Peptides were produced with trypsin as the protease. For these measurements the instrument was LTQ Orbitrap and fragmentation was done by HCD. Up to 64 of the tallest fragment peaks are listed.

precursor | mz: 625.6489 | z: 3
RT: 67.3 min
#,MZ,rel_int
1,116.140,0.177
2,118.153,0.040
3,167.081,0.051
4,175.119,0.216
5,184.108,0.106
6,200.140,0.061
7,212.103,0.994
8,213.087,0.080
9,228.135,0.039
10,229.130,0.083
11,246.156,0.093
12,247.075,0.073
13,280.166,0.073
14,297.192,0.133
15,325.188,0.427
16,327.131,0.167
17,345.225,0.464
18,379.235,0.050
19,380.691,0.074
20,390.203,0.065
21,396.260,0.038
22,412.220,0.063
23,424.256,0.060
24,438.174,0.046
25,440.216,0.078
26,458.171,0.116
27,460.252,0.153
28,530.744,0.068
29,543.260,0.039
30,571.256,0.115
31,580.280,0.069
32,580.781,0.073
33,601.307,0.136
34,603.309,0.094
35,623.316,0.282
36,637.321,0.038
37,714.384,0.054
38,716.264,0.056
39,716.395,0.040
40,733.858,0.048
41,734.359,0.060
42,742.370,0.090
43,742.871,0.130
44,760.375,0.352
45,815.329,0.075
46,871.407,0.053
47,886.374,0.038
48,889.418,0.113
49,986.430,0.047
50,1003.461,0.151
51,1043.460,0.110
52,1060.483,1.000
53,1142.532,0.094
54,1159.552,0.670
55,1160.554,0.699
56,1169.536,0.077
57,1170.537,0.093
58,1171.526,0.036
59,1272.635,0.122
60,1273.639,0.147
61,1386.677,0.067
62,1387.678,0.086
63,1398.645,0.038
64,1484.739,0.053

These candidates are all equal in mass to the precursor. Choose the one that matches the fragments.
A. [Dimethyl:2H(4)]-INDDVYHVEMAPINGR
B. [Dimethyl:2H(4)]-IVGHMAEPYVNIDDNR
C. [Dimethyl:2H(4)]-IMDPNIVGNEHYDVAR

C fits best. How many b and y ions match? 2 for A, 1 for B and 18 for C.

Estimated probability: 0.90
Interpreted peaks: a1 = 118.153 | y1 = 175.119 | internal-PN-CO = 184.108 | internal-NI-CO = 200.140 | internal-PN = 212.103 | internal-DP = 213.087 | internal-NI = 228.135 | y2-NH3 = 229.130 | y2 = 246.156 | internal-MD = 247.075 | internal-PNI = 325.188 | internal-DPN = 327.131 | y3 = 345.225 | y6++ = 380.691 | internal-PNIV = 424.256 | internal-GNEH = 438.174 | internal-DPNI = 440.216 | internal-MDPN = 458.171 | y4 = 460.252 | y9++ = 530.744 | y10++ = 580.280 | y10++ M+1 = 580.781 | b5 = 603.309 | y5 = 623.316 | b6 = 716.395 | y13-NH3++ = 733.858 | y13-NH3++ M+1 = 734.359 | y13++ = 742.370 | y13++ M+1 = 742.871 | y6 = 760.375 | y7-H2O = 871.407 | y7 = 889.418 | y8-NH3 = 986.430 | y8 = 1003.461 | y9-NH3 = 1043.460 | y9 = 1060.483 | y10-NH3 = 1142.532 | y10 = 1159.552 | y10 M+1 = 1160.554 | y11 = 1272.635 | y11 M+1 = 1273.639 | y12 = 1386.677 | y12 M+1 = 1387.678